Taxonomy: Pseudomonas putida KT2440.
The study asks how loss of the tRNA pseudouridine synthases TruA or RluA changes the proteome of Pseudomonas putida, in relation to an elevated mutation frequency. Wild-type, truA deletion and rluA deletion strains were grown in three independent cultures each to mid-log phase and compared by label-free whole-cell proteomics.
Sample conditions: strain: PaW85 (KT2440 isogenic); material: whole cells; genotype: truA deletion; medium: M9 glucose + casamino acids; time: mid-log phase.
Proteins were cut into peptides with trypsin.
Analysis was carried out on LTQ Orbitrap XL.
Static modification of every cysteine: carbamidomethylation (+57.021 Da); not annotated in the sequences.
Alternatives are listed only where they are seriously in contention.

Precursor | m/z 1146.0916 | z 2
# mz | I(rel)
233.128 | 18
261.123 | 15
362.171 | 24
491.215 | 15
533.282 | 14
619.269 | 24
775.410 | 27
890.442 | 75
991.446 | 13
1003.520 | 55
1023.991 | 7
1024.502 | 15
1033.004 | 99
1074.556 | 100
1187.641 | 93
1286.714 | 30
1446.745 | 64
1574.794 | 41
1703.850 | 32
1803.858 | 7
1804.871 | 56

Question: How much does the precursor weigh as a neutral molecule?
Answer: Evaluating 2 × (m/z − 1.00728) gives 2290.169 Da.

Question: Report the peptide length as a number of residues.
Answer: 20 residues in total.

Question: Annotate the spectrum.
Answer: 533.282: y5+; 775.410: y7+ +LE; 890.442: y8+ +D; 1003.520: y9+ +I; 1074.556: y10+ +A; 1187.641: y11+ +L; 1286.714: y12+ +V; 1446.745: y13+ +C; 1574.794: y14+ +Q; 1703.850: y15+ +E; 1804.871: y16+ +T; 1033.004: y18++ +PY; 1023.991: y18-H2O++; 1024.502: y18-NH3++; 233.128: internal-PY-CO; 261.123: internal-PY; 362.171: internal-PYT; 491.215: internal-PYTE; 619.269: internal-PYTEQ

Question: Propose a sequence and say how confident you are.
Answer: LLPYTEQCVLAIDLEAGVMR (very high)

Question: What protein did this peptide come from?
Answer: Ribosome maturation factor RimM (rimM, Q88MV5), residues 152 to 171.